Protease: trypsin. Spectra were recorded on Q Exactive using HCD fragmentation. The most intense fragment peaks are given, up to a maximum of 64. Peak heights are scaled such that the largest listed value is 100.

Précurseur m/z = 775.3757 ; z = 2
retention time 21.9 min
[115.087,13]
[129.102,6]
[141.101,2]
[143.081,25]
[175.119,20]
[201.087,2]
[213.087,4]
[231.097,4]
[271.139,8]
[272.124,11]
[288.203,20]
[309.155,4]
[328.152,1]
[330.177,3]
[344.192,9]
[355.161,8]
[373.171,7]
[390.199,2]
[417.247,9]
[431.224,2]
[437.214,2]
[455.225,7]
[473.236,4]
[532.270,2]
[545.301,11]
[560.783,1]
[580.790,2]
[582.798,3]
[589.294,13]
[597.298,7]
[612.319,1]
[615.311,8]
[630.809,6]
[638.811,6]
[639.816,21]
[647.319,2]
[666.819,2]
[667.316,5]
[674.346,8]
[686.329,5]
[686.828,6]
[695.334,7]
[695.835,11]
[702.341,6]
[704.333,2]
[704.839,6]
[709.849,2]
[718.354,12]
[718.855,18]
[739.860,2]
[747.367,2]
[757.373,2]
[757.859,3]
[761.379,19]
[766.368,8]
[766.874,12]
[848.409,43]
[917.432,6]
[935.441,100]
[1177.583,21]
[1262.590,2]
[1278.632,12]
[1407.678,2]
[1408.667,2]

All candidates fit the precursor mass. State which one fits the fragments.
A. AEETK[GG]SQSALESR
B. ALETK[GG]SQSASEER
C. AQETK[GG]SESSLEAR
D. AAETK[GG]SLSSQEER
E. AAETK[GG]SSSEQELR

Best fit: E

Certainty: near certain
Interpreted peaks: [(115.087, "a_2"), (143.081, "b_2"), (175.119, "y_1"), (201.087, "int. AE"), (213.087, "int. ET-H2O"), (231.097, "int. ET"), (272.124, "b_3"), (288.203, "y_2"), (330.177, "int. K[GG]S"), (344.192, "int. TK[GG]"), (355.161, "b_4-H2O"), (373.171, "b_4"), (417.247, "y_3"), (431.224, "int. TK[GG]S"), (455.225, "int. ETK[GG]-H2O"), (473.236, "int. ETK[GG]"), (545.301, "y_4"), (589.294, "y_9^2+"), (597.298, "b_5-H2O"), (615.311, "b_5"), (630.809, "y_10-H2O^2+"), (639.816, "y_10^2+"), (674.346, "y_5"), (695.334, "y_11-H2O^2+"), (695.835, "y_11-H2O^2+ 13C"), (702.341, "b_6"), (704.333, "y_11^2+"), (739.860, "y_12^2+"), (761.379, "y_6"), (766.368, "p-H2O^2+"), (766.874, "p-H2O^2+ 13C"), (848.409, "y_7"), (917.432, "y_8-H2O"), (935.441, "y_8"), (1177.583, "y_9"), (1278.632, "y_10"), (1407.678, "y_11")]